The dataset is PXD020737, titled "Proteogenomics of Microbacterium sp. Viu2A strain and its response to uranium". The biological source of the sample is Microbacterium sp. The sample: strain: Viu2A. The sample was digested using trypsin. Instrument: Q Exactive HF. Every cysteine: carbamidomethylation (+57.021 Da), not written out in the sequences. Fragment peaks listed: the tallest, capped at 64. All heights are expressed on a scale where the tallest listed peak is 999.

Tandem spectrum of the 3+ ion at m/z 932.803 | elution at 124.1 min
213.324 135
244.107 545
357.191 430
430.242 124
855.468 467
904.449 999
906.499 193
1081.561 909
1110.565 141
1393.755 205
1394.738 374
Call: ADPTSPSEIVLLFDETPEPSQLPASR 60%
Fragment assignments:
430.242 → y4
855.468 → y8
1081.561 → y10
1110.565 → b11